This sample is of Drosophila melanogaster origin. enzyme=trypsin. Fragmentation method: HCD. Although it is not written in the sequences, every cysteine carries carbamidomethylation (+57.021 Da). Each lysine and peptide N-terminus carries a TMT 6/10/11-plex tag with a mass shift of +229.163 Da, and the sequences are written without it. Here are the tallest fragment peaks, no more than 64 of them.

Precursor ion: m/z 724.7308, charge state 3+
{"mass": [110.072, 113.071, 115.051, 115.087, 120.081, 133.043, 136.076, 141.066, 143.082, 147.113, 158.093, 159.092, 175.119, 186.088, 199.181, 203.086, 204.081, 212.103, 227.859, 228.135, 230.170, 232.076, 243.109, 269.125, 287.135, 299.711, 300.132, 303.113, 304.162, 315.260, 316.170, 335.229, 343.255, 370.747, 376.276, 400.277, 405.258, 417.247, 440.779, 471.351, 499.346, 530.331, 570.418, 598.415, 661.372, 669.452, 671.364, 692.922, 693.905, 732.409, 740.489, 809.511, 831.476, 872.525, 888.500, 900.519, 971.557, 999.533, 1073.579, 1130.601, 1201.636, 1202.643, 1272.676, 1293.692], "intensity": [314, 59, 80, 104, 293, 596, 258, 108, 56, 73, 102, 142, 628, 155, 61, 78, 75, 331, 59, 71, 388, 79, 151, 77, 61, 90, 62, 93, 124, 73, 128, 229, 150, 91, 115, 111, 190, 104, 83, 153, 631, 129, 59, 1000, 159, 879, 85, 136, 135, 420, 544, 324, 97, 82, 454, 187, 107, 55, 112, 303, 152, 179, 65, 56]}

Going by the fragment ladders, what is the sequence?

A precursor at m/z 724.7308 with charge 3+ means a neutral mass of 2171.171 Da.

y ladder, read from the C-terminal end, beginning with water plus a proton (19.018):
y1 175.119: +156.101 = R
y2 304.162: +129.043 = E
y3 417.247: +113.085 = L/I
y4 530.331: +113.084 = L/I
y5 661.372: +131.041 = M
y6 732.409: +71.037 = A
y7 831.476: +99.067 = V
y8 888.500: +57.024 = G
y10 1073.579: +185.079 = maybe A + N, or G + Q; order not shown
y11 1130.601: +57.022 = G
y12 1201.636: +71.035 = A
y13 1272.676: +71.040 = A
From the end of the y ladder to the whole peptide (MH+): 899.50 = an unassigned stretch

The b-ion series, read from the N-terminus, with a start of 1.007 (one proton):
b1 343.255: +342.248 = L/I with the terminal +229.16
b2 400.277: +57.022 = G
b3 499.346: +99.069 = V
b4 598.415: +99.069 = V
b5 669.452: +71.037 = A
b6 740.489: +71.037 = A
b7 900.519: +160.030 = C(+57.02)
b8 971.557: +71.038 = A

From these steps alone: LGVVAACAAG[gap 185.079]GVAMLLER. Leu and Ile weigh the same, so both are written L.

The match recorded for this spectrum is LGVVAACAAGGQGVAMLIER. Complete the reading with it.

- GQ: calculated 185.080, observed 185.079
Calculated mass 2171.176 Da; observed 2171.171 Da.

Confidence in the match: confident, 99%
Peaks accounted for: {"y1": 175.119, "y2": 304.162, "y3": 417.247, "y4": 530.331, "y5": 661.372, "y6": 732.409, "y7": 831.476, "y8": 888.500, "y10": 1073.579, "y11": 1130.601, "y12": 1201.636, "y13": 1272.676, "b1": 343.255, "b2": 400.277, "b3": 499.346, "b4": 598.415, "b5": 669.452, "b6": 740.489, "b7": 900.519, "b8": 971.557, "y1-NH3": 158.093, "y2-NH3": 287.135, "y9-NH3": 999.533, "a1": 315.260, "a3": 471.351, "a4": 570.418, "a7": 872.525, "int. GG": 115.051, "int. AA-CO": 115.087, "int. AA": 143.082, "int. GQ": 186.088, "int. AM": 203.086, "int. AC-CO": 204.081, "int. GVA": 228.135, "int. AC": 232.076, "int. GGQ": 243.109, "int. GGQG": 300.132, "int. AAC": 303.113, "int. AML": 316.170, "imm(C(cam))": 133.043, "intact tag": 230.170, "y12 isotope": 1202.643}